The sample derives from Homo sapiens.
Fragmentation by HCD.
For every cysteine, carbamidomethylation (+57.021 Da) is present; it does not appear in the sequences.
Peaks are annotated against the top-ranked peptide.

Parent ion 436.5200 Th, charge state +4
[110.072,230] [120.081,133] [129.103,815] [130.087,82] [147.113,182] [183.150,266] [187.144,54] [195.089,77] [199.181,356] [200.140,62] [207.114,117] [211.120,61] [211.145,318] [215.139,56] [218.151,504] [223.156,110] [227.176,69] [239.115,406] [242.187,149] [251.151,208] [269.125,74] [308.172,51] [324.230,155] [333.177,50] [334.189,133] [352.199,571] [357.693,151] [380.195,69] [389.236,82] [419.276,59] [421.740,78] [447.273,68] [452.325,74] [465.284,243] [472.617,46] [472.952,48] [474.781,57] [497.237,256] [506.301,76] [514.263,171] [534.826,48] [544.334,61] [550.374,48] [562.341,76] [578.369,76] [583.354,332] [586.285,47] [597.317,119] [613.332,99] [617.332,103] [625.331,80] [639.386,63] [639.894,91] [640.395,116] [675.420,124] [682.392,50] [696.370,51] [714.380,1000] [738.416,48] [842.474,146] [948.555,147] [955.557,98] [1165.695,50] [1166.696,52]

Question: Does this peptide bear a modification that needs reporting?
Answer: No, there is none to report.

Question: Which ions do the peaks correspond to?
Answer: imm. H (110.072), y1-H2O (129.103), y1-NH3 (130.087), y1 (147.113), int. LP-CO (183.150), int. LT-CO (187.144), a2 (199.181), y2-H2O (200.140), int. TH-CO (211.120), int. LP (211.145), int. LT (215.139), y2 (218.151), int. HL-CO (223.156), b2 (227.176), int. TH (239.115), int. LK (242.187), int. HL (251.151), int. PGN (269.125), int. LPL (324.230), y3 (333.177), int. LTH-H2O (334.189), int. LTH (352.199), y7(2+) (357.693), y11(3+) (389.236), y8(2+) (421.740), b4-H2O (447.273), int. PLLK (452.325), b4 (465.284), y13(3+) (472.617), y13(3+) iso1 (472.952), int. PGNLD (497.237), y14(3+) (506.301), y10(2+) (534.826), a5 (550.374), b5 (578.369), y11(2+) (583.354), y6 (617.332), y12(2+) (639.894), b12-H2O(2+) (640.395), b6 (675.420), y7-H2O (696.370), y7 (714.380), y8 (842.474), y9 (955.557), y11 (1165.695), y11 iso1 (1166.696)

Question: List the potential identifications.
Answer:
1. LLTHLPLLKPGNLDAK | near certain

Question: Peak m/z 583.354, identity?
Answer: m/z 583.354 is y11(2+): the last 11 residues (PLLKPGNLDAK), charge 2+.

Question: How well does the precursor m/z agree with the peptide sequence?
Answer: Expected m/z 436.5186; deviation +3.1 ppm.

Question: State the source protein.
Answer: Protein Smaug homolog 1 (SAMD4A, Q9UPU9), residues 83 to 98.

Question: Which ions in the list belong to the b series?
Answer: b2, b4, b5 and b6.